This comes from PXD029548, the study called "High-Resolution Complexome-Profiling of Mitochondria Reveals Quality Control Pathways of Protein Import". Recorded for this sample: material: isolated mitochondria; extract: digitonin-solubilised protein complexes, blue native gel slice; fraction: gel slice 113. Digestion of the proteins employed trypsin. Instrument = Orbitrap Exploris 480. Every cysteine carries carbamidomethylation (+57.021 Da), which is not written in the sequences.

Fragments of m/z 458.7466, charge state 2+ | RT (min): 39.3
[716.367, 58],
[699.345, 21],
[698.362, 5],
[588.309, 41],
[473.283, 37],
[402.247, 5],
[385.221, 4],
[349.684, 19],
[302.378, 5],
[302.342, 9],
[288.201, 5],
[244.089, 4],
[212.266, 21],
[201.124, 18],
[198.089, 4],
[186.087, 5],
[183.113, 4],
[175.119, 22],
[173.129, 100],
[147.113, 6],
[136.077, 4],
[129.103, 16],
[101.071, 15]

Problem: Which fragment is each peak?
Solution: 175.12: y1+ +R, 288.20: y2+ +I, 402.25: y3+ +N, 473.28: y4+ +A, 588.31: y5+ +D, 716.37: y6+ +Q, 201.12: b2+ +SL, 385.22: y3-NH3+, 698.36: y6-H2O+, 699.35: y6-NH3+, 349.68: y6-H2O++, 183.11: b2-H2O+, 173.13: a2+, 186.09: int AN, 101.07: imm. Q

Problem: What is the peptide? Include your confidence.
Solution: SLQDANIR [99%]

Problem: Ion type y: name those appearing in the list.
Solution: y1, y2, y3, y4, y5 and y6.

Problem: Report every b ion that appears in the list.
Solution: b2.

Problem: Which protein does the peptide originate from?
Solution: Vacuolar cation-transporting ATPase YPK9 (YPK9, Q12697), residues 1041 to 1048.

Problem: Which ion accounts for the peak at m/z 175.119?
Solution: m/z 175.119 = y1+; the last residue (R), charge 1+.